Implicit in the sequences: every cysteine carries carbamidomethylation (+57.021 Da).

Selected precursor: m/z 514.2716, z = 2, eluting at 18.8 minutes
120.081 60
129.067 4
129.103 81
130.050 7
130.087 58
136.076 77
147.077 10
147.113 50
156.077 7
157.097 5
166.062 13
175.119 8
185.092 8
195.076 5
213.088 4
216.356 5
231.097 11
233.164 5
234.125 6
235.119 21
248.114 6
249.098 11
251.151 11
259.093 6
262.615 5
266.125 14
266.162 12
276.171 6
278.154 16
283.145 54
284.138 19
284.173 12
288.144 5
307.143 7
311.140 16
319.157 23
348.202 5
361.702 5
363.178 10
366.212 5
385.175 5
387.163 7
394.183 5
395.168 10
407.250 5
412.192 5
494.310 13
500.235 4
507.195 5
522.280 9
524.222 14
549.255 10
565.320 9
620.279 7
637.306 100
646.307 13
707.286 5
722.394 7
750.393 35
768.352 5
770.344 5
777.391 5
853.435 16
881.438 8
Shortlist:
* IHRDDLMK (prob. 99%)
Mods: none
Precursor mass error: +0.6 ppm
Cleavages seen: 6 of 7
Source protein: Glycerol-3-phosphate acyltransferase (plsB, B4EYR5)
Residues: 635-642
Measured neutral mass: 1026.529 Da
Residues the ladder does not order: I1-H2
Fragment assignments: 129.10 y1-H2O+, 130.09 y1-NH3+, 147.11 y1+, 251.15 b2+, 278.15 y2+, 319.16 b5++, 387.16 int. RDD, 407.25 b3+, 522.28 b4+, 524.22 int. HRDD, 620.28 b5-NH3+, 637.31 b5+, 722.39 a6+, 750.39 b6+, 777.39 y6+, 853.44 a7+, 881.44 b7+

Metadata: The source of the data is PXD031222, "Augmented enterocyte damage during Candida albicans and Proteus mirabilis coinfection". The study covers Candida albicans and Proteus mirabilis HI4320. Conditions of this sample: strain: HI4320; medium: KBM cell culture medium; treatment: none (unconditioned medium); time: 5 h. The sample was digested using trypsin. Mass spectrometer used: Q Exactive HF.